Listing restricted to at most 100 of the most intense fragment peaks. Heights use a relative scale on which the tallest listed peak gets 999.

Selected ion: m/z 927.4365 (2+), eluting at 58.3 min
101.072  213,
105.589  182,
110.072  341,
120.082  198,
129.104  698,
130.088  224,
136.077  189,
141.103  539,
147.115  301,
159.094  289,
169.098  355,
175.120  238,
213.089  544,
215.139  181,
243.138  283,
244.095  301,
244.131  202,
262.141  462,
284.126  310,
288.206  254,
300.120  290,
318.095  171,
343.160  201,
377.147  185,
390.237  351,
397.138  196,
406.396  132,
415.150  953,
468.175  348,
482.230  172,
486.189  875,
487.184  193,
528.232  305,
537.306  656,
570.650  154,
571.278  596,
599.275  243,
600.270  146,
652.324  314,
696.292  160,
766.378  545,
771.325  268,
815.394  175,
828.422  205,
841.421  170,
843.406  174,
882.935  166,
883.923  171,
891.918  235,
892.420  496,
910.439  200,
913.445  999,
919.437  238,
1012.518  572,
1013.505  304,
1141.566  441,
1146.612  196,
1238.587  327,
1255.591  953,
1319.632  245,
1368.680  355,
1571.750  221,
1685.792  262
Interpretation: APDSDINEVFNDFKDK
Probability correct: 0.99
Molecular formula: C81H120N20O30; Theoretical neutral mass: 1852.8479 Da; Matched intensity: 73%; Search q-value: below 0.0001; Species: Saccharomyces cerevisiae; Residues the ladder does not order: S4-D5
Explained peaks:
mz,ion
913.445,y7
415.150,internal-PDSD
1255.591,y10
486.189,b5
129.104,y1-H2O
537.306,y4
571.278,y9++
1012.518,y8
766.378,y6
213.089,internal-PD
141.103,a2
892.420,y15++ 13C
262.141,y2
1141.566,y9
169.098,b2
1368.680,y11
390.237,y3
468.175,b5-H2O
1238.587,y10-NH3
652.324,y5
284.126,b3
528.232,internal-PDSDI
244.095,internal-NE
147.115,y1
300.120,internal-PDS
1685.792,y14
599.275,b6
891.918,y15++
130.088,y1-NH3
244.131,y2-H2O
343.160,internal-DIN
120.082,F immonium
377.147,internal-FND
843.406,y14++
318.095,internal-DSD
696.292,b7-NH3

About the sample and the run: Species of origin: Saccharomyces cerevisiae. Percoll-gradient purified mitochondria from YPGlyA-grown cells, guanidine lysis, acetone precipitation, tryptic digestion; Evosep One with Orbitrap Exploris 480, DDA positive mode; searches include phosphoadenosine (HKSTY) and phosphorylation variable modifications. Experimental condition: material: mitochondria; genotype: wild type; method: Orbitrap Exploris 480, DDA positive mode. Proteolysis was carried out with trypsin. MS/MS fragmentation: HCD.